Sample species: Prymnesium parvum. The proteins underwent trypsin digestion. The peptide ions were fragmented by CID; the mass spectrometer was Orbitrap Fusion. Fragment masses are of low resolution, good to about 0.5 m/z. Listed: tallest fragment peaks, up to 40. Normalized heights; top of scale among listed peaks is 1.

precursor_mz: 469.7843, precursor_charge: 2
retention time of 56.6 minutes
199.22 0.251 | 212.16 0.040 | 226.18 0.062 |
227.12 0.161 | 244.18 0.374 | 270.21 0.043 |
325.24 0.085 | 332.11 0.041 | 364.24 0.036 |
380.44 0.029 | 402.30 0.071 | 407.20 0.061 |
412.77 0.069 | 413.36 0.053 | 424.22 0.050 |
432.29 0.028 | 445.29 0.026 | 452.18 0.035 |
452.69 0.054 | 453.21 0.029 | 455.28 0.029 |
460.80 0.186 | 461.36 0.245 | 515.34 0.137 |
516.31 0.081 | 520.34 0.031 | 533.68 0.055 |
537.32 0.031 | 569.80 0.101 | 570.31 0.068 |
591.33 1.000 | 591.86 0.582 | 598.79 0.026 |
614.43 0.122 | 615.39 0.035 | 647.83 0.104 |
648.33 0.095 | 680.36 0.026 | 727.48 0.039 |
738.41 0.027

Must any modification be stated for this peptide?
None.

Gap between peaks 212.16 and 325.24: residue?
The match is leucine or isoleucine (L/I): gap 113.08, residue mass 113.08.

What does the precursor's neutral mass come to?
It is 937.554 Da, since (m/z − 1.00728) × 2 gives that value.

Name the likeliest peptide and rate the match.
- NPLVLPTGK (confidence 99%)

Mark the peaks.
ion	m/z
y_4	402.30
y_5 +L	515.34
y_6 +V	614.43
y_7 +L	727.48
y_7^2	364.24
y_8^2 +P	412.77
b_2 +NP	212.16
b_3 +L	325.24
b_4 +V	424.22
b_5 +L	537.32
b_4-17	407.20
b_5-17	520.34
prec-18^2	460.80
y_6 13C	615.39

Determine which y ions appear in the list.
y4, y5, y6, y7 and y8.

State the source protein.
magnesium chelatase (AB1Y20_016567, A0AB34ICV3), residues 1001 to 1009.

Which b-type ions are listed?
b2, b3, b4 and b5.